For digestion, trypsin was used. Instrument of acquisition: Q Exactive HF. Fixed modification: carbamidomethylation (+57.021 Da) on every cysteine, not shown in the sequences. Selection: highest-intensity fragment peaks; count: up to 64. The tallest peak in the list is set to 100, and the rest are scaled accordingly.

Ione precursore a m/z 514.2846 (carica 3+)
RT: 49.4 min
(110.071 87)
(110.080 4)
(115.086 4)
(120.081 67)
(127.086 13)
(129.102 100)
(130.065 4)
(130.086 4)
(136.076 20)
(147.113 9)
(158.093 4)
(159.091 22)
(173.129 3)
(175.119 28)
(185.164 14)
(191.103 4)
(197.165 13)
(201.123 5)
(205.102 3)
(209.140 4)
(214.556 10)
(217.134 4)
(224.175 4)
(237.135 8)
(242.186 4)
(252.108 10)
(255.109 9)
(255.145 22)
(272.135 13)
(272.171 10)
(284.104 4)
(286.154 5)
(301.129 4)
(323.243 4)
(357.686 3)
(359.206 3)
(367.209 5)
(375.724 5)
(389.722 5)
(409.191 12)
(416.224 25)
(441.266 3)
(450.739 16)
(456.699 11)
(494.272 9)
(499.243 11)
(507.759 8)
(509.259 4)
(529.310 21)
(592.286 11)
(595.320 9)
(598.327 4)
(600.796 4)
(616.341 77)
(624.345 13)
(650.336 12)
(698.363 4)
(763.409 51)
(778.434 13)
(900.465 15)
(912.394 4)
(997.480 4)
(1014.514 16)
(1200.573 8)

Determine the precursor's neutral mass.
Evaluating 3 × (m/z − 1.00728) gives 1539.832 Da.

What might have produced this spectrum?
{"KLVWNHFSLGSPR": "high"}

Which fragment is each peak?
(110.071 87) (imm(H))
(110.080 4) (?)
(115.086 4) (?)
(120.081 67) (imm(F))
(127.086 13) (?)
(129.102 100) (?)
(130.065 4) (?)
(130.086 4) (?)
(136.076 20) (?)
(147.113 9) (?)
(158.093 4) (y1-NH3)
(159.091 22) (imm(W))
(173.129 3) (int(SL-CO))
(175.119 28) (y1)
(185.164 14) (?)
(191.103 4) (?)
(197.165 13) (?)
(201.123 5) (int(SL))
(205.102 3) (?)
(209.140 4) (?)
(214.556 10) (?)
(217.134 4) (?)
(224.175 4) (b2-H2O)
(237.135 8) (?)
(242.186 4) (b2)
(252.108 10) (int(NH))
(255.109 9) (?)
(255.145 22) (y2-NH3)
(272.135 13) (?)
(272.171 10) (y2)
(284.104 4) (?)
(286.154 5) (int(VW))
(301.129 4) (int(WN))
(323.243 4) (b3-H2O)
(357.686 3) (?)
(359.206 3) (y3)
(367.209 5) (?)
(375.724 5) (?)
(389.722 5) (b6^2)
(409.191 12) (?)
(416.224 25) (y4)
(441.266 3) (?)
(450.739 16) (y8^2)
(456.699 11) (?)
(494.272 9) (?)
(499.243 11) (y9-NH3^2)
(507.759 8) (y9^2)
(509.259 4) (?)
(529.310 21) (y5)
(592.286 11) (y10-NH3^2)
(595.320 9) (?)
(598.327 4) (y6-H2O)
(600.796 4) (y10^2)
(616.341 77) (y6)
(624.345 13) (b5-NH3)
(650.336 12) (y11^2)
(698.363 4) (y12-NH3^2)
(763.409 51) (y7)
(778.434 13) (b6)
(900.465 15) (y8)
(912.394 4) (?)
(997.480 4) (y9-NH3)
(1014.514 16) (y9)
(1200.573 8) (y10)

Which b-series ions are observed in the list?
b2 and b6.

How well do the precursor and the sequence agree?
Using the theoretical m/z of 514.2843, one obtains an error of +0.6 ppm.